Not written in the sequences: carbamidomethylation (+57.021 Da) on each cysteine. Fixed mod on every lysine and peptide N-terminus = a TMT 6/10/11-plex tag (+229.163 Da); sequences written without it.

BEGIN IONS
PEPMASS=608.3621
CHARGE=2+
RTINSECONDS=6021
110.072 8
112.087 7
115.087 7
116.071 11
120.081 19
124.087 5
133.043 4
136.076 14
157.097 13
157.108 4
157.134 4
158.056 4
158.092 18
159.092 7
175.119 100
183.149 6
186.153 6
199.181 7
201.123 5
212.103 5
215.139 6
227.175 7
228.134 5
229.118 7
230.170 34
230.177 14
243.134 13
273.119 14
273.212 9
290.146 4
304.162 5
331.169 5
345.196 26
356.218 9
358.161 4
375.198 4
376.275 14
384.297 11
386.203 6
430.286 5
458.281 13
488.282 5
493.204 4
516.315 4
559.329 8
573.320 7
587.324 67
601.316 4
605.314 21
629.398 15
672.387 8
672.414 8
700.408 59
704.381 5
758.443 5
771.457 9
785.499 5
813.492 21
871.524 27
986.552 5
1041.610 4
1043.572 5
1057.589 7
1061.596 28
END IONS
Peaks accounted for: 175.119 y1 | 290.146 y2 | 516.315 y4 | 629.398 y5 | 758.443 y6 | 871.524 y7 | 345.196 b1 | 458.281 b2 | 587.324 b3 | 700.408 b4 | 813.492 b5 | 1041.610 b7 | 157.108 y1-H2O | 158.092 y1-NH3 | 273.119 y2-NH3 | 386.203 y3-NH3 | 430.286 a2 | 559.329 a3 | 672.414 a4 | 785.499 a5 | 199.181 int LL-CO | 201.123 int LD-CO | 215.139 int LE-CO | 227.175 int LL | 229.118 int LD | 243.134 int LE | 356.218 int LEL | 112.087 imm(R-NH3) | 230.170 cleaved tag
Proposed sequence: DLELLLDR (99%)
Formula: C51[13C]4H95N12[15N]O17
Monoisotopic mass: 1214.7073 Da
Error: +1.9 ppm
Share of listed intensity explained: 63%
Bond coverage: 7 of 7
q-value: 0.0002
Observed mass: 1214.710 Da
Residues whose order the peaks leave open: none

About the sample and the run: Species of origin: Homo sapiens. Recorded for this sample: run type: fraction series; material: cells; fraction: 3. Proteins were cut into peptides with trypsin. Acquired on Q Exactive HF with HCD.